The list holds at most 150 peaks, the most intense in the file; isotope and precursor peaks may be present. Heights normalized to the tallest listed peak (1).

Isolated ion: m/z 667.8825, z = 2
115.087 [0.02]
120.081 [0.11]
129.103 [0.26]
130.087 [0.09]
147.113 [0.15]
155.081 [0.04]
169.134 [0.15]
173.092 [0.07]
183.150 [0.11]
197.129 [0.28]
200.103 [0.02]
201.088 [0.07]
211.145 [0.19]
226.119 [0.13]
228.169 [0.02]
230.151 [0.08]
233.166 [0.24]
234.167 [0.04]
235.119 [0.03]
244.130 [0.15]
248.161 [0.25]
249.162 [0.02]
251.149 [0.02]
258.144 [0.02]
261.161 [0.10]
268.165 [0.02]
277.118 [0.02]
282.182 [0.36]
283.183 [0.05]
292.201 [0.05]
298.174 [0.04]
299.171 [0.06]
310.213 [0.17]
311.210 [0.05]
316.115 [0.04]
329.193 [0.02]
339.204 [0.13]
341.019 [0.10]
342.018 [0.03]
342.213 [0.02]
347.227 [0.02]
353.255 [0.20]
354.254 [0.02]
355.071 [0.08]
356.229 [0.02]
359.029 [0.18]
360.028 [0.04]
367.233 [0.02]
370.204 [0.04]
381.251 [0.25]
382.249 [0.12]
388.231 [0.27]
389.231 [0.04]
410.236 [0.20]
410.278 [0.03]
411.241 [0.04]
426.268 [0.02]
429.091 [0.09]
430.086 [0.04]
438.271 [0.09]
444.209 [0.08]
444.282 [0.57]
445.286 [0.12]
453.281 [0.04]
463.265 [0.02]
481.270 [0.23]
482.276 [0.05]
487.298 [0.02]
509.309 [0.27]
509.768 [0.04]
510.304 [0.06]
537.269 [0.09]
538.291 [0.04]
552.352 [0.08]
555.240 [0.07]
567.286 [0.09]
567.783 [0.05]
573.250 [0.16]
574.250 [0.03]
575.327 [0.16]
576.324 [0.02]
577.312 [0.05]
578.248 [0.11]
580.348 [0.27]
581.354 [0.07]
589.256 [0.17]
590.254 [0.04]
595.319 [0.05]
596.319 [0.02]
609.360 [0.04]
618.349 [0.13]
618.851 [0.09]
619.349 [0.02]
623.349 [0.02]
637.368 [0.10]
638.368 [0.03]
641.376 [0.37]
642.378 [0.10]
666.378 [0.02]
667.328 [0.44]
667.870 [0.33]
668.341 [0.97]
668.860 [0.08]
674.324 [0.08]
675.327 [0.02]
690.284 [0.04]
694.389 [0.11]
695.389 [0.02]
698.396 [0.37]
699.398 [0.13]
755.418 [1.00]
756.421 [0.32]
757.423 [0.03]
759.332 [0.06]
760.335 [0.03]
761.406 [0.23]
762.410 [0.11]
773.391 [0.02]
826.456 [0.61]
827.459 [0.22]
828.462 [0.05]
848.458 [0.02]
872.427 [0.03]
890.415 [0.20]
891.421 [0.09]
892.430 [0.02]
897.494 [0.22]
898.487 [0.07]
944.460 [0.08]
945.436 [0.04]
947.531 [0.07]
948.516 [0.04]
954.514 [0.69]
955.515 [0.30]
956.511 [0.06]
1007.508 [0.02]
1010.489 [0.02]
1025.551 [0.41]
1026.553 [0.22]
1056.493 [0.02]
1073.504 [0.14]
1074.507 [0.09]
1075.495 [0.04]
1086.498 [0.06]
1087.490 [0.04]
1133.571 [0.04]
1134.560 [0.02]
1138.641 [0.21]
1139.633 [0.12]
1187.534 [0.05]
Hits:
#1 VPLAGAAGGPGIGRAA - 99%
Mods: none
Elemental formula: C58H99N19O17
Calculated mass: 1333.7466 Da
Error: +2.9 ppm
Share of listed intensity explained: 47%
Source protein: Small nuclear ribonucleoprotein-associated proteins B and B' (SNRPB, P14678)
Measured neutral mass: 1333.750 Da
Residues whose order the peaks leave open: P10-G11, I12-A16
Ion assignments: 487.298 is y5, 641.376 is y7, 698.396 is y8, 755.418 is y9, 826.456 is y10, 897.494 is y11, 954.514 is y12, 1025.551 is y13, 1138.641 is y14, 618.349 is y15^2, 197.129 is b2, 310.213 is b3, 381.251 is b4, 438.271 is b5, 509.309 is b6, 580.348 is b7, 637.368 is b8, 694.389 is b9, 848.458 is b11, 292.201 is b3-H2O, 169.134 is a2, 353.255 is a4, 410.278 is a5, 552.352 is a7, 155.081 is internal GP, 183.150 is internal PL-CO, 200.103 is internal AGA, 211.145 is internal PL, 268.165 is internal PGI, 282.182 is internal PLA, 339.204 is internal PLAG, 283.183 is internal PLA 13C, 581.354 is b7 13C, 618.851 is y15^2 13C, 619.349 is y15^2 13C2, 638.368 is b8 13C, 642.378 is y7 13C, 695.389 is b9 13C, 699.398 is y8 13C, 756.421 is y9 13C, 757.423 is y9 13C2, 827.459 is y10 13C, 828.462 is y10 13C2, 955.515 is y12 13C, 956.511 is y12 13C2, 1026.553 is y13 13C

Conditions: Derived from Homo sapiens. The peptide ions were fragmented by HCD.